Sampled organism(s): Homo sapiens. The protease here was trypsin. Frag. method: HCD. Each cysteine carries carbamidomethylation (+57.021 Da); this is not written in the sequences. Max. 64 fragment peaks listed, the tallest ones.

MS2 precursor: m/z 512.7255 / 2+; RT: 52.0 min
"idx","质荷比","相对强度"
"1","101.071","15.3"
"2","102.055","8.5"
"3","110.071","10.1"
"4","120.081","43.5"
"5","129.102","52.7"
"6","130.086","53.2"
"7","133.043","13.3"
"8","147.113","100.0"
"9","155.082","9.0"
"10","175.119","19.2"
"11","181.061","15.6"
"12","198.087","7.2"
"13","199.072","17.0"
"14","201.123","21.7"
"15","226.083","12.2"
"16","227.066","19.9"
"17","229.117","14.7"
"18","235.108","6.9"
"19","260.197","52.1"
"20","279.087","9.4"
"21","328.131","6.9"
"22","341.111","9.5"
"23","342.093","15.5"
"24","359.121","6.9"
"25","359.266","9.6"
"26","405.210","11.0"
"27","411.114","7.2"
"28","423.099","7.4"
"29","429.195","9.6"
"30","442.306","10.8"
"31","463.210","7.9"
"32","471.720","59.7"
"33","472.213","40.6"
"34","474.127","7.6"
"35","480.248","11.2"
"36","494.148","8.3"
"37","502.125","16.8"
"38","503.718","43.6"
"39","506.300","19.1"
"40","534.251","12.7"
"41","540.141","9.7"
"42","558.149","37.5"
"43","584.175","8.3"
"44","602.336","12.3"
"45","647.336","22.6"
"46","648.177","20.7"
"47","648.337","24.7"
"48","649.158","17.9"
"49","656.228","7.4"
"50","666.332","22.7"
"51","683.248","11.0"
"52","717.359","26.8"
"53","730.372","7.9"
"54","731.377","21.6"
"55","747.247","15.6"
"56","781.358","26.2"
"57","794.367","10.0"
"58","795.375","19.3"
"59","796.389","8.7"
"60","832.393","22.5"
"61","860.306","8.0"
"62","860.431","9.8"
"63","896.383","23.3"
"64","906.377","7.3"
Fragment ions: 147.113 y1 +K, 260.197 y2 +L, 359.266 y3 +V, 506.300 y4 +M(ox), 666.332 y5 +C, 781.358 y6 +D, 896.383 y7 +D, 359.121 b3 +QDD, 129.102 y1-H2O, 130.086 y1-NH3, 602.336 y5-CH4SO, 717.359 y6-CH4SO, 832.393 y7-CH4SO, 226.083 b2-H2O, 227.066 b2-NH3, 341.111 b3-H2O, 342.093 b3-NH3, 502.125 b4-NH3, 648.177 b5-H2O, 649.158 b5-NH3, 747.247 b6-H2O, 101.071 a1, 503.718 parent-H2O(2+), 423.099 DCM(ox) internal, 133.043 imm. C(cam)
What it could be:
1. QDDCM(ox)VLK (99%)
Mods: oxidation on M5; Chemical formula: C40H69N11O16S2; Calculated mass: 1023.4365 Da; Source protein: Formin-like protein 1 (FMNL1, O95466); Residues: 936-943